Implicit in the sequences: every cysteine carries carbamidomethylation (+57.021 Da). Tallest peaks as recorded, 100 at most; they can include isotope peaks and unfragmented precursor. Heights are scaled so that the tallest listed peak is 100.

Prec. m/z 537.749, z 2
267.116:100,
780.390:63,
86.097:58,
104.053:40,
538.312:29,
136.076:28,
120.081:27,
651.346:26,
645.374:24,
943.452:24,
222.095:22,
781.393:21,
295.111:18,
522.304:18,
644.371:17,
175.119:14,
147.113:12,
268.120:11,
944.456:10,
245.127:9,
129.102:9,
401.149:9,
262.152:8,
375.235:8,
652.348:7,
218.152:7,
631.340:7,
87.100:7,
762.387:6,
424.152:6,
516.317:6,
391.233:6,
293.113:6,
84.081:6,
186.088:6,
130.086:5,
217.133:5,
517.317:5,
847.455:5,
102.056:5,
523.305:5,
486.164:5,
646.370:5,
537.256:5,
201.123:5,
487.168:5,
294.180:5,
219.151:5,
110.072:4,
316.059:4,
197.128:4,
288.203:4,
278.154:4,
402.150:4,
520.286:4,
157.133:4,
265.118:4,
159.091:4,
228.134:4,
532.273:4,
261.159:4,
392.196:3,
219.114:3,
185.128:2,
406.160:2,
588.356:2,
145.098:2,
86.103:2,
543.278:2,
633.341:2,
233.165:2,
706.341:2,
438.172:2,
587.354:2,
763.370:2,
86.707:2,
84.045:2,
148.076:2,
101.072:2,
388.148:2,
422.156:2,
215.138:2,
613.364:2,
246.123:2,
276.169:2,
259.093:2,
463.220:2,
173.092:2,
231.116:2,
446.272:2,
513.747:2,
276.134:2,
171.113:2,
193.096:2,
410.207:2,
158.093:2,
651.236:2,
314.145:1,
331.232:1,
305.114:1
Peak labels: 175.119 y1 +R, 262.152 y2 +S, 375.235 y3 +L, 522.304 y4 +F, 651.346 y5 +E, 780.390 y6 +E, 943.452 y7 +Y, 295.111 b2 +MY, 424.152 b3 +E, 158.093 y1-NH3, 245.127 y2-NH3, 633.341 y5-H2O, 463.220 y7-H2O^2, 267.116 a2, 201.123 LS internal, 233.165 FL-CO internal, 259.093 EE internal, 261.159 FL internal, 265.118 YE-CO internal, 293.113 YE internal, 388.148 EEF-H2O internal, 406.160 EEF internal, 422.156 YEE internal, 84.045 immonium E-H2O, 86.097 immonium L/I, 102.056 immonium E, 104.053 immonium M, 120.081 immonium F, 136.076 immonium Y, 87.100 immonium L/I 13C, 268.120 a2 13C, 523.305 y4 13C, 652.348 y5 13C, 781.393 y6 13C, 944.456 y7 13C
Best hit: MYEEFLSR
Match confidence: 99%
Molecular formula: C48H71N11O15S | Share of listed intensity explained: 63% | Bonds covered: 7 of 7 | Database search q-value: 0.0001 | Neutral mass: 1073.483 Da | Order taken from the database: none

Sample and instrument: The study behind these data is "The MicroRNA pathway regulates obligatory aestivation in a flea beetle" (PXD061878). Sample from Psylliodes chrysocephalus. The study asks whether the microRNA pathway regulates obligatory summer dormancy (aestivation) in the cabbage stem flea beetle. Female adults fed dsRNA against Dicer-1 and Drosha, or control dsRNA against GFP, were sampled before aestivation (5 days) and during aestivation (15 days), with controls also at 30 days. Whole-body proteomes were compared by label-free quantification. Experimental condition: material: whole body, adult females (pool of 4). The protease here was trypsin. MS2 spectra: HCD, acquired on Q Exactive.